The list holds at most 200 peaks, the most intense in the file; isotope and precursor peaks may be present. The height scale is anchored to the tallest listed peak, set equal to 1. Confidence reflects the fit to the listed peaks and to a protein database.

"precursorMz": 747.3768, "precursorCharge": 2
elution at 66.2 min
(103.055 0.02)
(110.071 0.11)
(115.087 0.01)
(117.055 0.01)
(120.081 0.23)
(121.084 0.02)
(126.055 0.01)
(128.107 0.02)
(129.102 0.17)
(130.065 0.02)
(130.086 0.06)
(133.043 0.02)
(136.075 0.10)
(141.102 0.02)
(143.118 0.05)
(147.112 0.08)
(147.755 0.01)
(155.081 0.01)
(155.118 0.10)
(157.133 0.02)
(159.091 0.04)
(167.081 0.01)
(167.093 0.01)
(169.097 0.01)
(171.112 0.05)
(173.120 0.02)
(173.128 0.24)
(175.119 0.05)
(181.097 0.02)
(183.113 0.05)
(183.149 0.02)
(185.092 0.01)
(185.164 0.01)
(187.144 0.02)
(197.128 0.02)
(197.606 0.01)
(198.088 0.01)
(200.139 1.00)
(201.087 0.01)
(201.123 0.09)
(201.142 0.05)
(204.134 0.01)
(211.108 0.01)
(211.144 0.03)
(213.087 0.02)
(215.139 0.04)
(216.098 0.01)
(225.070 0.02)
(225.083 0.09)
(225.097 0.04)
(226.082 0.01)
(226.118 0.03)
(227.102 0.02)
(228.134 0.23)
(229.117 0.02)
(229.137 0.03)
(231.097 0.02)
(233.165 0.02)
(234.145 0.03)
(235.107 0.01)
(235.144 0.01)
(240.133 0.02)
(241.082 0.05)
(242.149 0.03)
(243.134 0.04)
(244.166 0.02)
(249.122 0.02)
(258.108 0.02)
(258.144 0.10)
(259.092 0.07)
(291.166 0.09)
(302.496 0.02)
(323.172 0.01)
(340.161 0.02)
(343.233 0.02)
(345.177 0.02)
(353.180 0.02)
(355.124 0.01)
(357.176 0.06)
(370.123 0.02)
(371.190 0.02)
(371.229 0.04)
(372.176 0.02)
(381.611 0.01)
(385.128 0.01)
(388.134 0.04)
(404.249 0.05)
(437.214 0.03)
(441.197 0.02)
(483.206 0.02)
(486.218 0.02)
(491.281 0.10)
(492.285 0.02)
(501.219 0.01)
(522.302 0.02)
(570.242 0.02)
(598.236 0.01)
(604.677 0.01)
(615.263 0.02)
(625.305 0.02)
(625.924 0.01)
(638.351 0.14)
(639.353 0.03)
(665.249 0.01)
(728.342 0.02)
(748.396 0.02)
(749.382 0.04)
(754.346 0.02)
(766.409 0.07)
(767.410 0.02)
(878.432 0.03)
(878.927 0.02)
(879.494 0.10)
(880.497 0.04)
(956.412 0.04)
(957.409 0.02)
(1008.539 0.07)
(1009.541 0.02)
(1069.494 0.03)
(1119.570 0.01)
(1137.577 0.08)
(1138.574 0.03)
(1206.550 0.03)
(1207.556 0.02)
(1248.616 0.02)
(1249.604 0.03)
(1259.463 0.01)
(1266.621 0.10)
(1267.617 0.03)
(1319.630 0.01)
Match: [Carbamidomethyl]-GLEEELQFSLGSK, probability 0.65
Neutral mass: 1492.739 Da
Identified fragments:
mz,ion
200.139,a2
173.128,int SL-CO
120.081,F immonium
228.134,b2
129.102,y1-H2O
638.351,y6
258.144,int SLG
1266.621,y11
491.281,y5
879.494,y8
201.123,int SL
291.166,y3
1137.577,y10
147.112,y1
259.092,int EE
766.409,y7
1008.539,y9
357.176,b3
130.086,y1-NH3
201.142,a2 13C
183.113,int SL-H2O
404.249,y4
143.118,int LG-CO
241.082,int EE-H2O
171.112,int LG
749.382,y7-NH3
388.134,int EEE
880.497,y8 13C
215.139,int LE-CO
243.134,int LE
1138.574,y10 13C
234.145,y2
1267.617,y11 13C
242.149,int LQ
229.137,b2 13C
1249.604,y11-NH3
639.353,y6 13C
486.218,b4
121.084,F immonium 13C
615.263,b5
370.123,int EEE-H2O
240.133,int SLG-H2O
371.190,int ELQ
625.305,y11-NH3^2
492.285,y5 13C
1009.541,y9 13C
372.176,int LEE
1248.616,y11-H2O
345.177,int SLGS
767.410,y7 13C
353.180,int ELQ-H2O
231.097,int EE-CO
728.342,b6
1119.570,y10-H2O
501.219,int LEEE
235.107,int FS

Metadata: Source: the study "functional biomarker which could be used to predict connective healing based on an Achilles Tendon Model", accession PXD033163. Organism of origin: Homo sapiens. Pulverized tendon solubilized in urea/NaCl/ProteaseMAX with bead disruption, reduced, alkylated, trypsin digested overnight, C18 cleanup; C18 EASY-spray nanoLC on Ultimate 3000 with Q Exactive HF, data-dependent HCD; label-free quantification. Recorded for this sample: material: Achilles tendon biopsy; clinical group: acute Achilles tendon rupture; method: C18 nanoLC, Q Exactive HF, data-dependent HCD. Protein digestion was performed with trypsin. Frag. method: HCD.